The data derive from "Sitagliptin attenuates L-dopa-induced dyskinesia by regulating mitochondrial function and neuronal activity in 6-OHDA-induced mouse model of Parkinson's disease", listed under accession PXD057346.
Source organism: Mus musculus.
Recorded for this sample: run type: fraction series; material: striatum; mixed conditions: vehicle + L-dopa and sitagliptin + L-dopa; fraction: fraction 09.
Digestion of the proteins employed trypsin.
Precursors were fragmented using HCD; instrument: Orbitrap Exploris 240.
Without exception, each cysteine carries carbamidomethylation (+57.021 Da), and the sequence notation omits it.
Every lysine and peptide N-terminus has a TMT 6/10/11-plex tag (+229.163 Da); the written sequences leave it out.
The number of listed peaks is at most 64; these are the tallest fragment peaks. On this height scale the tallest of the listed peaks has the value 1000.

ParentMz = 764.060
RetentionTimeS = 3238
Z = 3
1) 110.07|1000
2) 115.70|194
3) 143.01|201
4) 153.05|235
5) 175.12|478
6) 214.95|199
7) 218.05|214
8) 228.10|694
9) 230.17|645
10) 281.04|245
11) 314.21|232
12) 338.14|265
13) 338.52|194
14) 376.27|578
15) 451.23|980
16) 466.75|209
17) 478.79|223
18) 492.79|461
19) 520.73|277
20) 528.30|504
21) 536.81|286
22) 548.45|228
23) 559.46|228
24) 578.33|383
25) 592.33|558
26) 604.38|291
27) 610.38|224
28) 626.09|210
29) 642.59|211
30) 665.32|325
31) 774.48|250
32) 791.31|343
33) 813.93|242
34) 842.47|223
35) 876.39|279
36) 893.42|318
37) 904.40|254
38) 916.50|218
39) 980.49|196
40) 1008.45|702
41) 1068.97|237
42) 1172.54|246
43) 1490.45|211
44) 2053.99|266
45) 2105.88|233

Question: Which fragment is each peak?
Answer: y1 = 175.12, whole tag = 230.17, b3²⁺ = 314.21, y2 = 338.14, y3 = 451.23, b6²⁺ = 492.79, b7²⁺ = 528.30, b8²⁺ = 592.33, b3-NH3 = 610.38, y5 = 665.32, y7-NH3 = 876.39, y7 = 893.42, y8 = 1008.45

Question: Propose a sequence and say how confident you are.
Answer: RLQQTQAQVDEVVDIM[Dioxidation]R
P(correct): 0.90

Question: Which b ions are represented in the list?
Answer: b3, b6, b7 and b8.

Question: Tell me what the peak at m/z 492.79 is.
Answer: m/z 492.79 represents b6²⁺, namely the first 6 residues (RLQQTQ), charge 2+.

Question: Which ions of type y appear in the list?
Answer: y1, y2, y3, y5, y7 and y8.